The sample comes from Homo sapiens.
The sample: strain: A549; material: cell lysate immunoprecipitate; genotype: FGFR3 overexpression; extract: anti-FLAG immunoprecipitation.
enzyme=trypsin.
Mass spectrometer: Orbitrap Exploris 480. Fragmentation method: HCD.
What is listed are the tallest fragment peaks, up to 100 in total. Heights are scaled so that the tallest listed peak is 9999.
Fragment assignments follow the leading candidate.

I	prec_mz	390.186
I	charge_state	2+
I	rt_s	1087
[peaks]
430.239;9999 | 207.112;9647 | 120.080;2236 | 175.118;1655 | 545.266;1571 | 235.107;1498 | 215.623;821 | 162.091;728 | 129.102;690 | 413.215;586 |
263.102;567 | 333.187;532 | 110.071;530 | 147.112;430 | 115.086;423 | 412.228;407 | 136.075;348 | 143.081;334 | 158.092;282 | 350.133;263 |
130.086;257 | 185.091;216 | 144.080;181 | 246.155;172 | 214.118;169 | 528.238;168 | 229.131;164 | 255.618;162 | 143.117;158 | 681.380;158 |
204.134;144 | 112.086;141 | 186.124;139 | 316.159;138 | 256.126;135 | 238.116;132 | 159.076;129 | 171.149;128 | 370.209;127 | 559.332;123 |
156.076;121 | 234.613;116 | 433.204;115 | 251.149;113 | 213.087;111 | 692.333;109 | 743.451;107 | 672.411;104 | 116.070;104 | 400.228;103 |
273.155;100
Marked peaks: 175.118 = y1 +R, 246.155 = y2 +A, 333.187 = y3 +S, 430.239 = y4 +P, 215.623 = y4(2+), 545.266 = y5 +D, 692.333 = y6 +F, 235.107 = b2 +SF, 350.133 = b3 +D, 158.092 = y1-17, 229.131 = y2-17, 316.159 = y3-17, 412.228 = y4-18, 413.215 = y4-17, 528.238 = y5-17, 207.112 = a2, 159.076 = int SA, 185.091 = int PS, 213.087 = int DP, 238.116 = int PSA-18, 256.126 = int PSA, 263.102 = int FD, 112.086 = imm R-17, 120.080 = imm F
Peptide matches: {"SFDPSAR": "99%"}
Molecular formula: C33H50N10O12; Intensity explained: 84%; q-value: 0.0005; Protein match: Death-inducer obliterator 1 (DIDO1, Q9BTC0); Residues: 1327-1333; Taxon: Homo sapiens; Residues the ladder does not order: none